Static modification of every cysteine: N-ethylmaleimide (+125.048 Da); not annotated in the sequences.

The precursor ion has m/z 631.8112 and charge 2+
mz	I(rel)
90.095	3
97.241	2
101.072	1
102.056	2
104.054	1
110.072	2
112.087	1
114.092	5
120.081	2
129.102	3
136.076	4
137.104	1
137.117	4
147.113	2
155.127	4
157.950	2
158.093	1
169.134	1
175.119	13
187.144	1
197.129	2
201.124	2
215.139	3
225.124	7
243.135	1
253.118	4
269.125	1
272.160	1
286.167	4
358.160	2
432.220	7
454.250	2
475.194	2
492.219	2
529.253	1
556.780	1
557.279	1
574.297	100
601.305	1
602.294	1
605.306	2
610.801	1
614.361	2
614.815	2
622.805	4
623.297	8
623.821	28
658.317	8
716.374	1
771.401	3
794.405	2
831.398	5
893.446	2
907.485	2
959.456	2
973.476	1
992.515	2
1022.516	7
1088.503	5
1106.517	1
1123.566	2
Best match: DGYRLPEGAER (0.99)
Mods: none
Chemical formula: C53H83N17O19
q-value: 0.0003
Species: Drosophila melanogaster
Neutral mass: 1261.608 Da
Order taken from the database: G2-R4, P6-E7, G8-A9
Peak labels:
immonium E	102.056
immonium R-NH3	112.087
immonium Y	136.076
y1-NH3+	158.093
y1+	175.119
y4+	432.220
b4-NH3+	475.194
b4+	492.219
y10++	574.297
b5+	605.306
precursor-H2O++	622.805
precursor-NH3++	623.297
y6+	658.317
y7+	771.401
b7+	831.398
b9+	959.456
b10+	1088.503

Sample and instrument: The specimen is from Drosophila melanogaster. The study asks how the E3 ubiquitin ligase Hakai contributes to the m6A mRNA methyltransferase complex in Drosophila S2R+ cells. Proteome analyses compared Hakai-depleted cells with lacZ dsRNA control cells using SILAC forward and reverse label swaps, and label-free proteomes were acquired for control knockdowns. Experimental condition: strain: S2R+; material: cells; silac mix: Hakai knockdown (heavy) vs lacZ control knockdown (light), forward. The protease used was trypsin. The instrument was Q Exactive Plus, and the fragmentation method was HCD.